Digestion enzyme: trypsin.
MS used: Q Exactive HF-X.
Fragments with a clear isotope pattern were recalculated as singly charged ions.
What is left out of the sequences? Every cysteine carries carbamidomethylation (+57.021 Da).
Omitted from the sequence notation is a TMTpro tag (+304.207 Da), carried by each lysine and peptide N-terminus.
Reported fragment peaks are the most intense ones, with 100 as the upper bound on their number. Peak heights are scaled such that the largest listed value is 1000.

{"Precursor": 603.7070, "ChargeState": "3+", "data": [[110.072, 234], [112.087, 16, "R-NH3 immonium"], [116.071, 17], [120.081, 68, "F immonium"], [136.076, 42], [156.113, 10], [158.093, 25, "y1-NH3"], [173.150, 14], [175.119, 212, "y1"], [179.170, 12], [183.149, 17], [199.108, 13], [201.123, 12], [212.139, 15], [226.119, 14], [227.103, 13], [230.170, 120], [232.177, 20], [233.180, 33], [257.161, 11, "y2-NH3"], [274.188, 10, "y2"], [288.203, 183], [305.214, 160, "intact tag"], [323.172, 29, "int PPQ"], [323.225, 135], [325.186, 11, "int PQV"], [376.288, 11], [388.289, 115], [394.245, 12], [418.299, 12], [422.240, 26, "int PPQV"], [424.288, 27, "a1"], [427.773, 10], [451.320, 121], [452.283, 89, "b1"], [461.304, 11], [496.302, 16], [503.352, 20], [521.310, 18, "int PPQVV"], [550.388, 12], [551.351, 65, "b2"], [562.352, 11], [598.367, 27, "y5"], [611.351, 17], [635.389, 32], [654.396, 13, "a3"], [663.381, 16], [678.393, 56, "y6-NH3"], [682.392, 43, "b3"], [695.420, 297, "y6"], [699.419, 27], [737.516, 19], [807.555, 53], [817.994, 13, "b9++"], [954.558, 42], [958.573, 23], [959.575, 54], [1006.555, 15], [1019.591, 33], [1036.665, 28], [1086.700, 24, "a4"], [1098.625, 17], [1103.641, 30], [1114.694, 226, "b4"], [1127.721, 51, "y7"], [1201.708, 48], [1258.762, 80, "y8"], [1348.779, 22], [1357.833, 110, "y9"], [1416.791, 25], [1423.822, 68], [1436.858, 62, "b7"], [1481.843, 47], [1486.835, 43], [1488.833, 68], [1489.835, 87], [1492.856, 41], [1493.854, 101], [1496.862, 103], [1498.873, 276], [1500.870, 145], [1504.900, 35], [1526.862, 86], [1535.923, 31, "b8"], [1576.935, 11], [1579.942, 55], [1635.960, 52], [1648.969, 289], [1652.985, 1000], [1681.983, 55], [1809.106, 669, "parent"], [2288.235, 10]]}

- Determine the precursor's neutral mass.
  1808.099 Da, found by subtracting 1.00728 from the m/z and multiplying the difference by 3.

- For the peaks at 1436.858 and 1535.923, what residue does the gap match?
  With a residue mass of 99.068, valine (V) matches the gap of 99.065.

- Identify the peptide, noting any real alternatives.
  FVMKPPQVVR (prob. 99%)

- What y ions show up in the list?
  y1, y2, y5, y6, y7, y8 and y9.

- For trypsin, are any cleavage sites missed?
  There are none.

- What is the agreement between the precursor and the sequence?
  The calculated value is m/z 603.7070, and the resulting error is 0.0 ppm.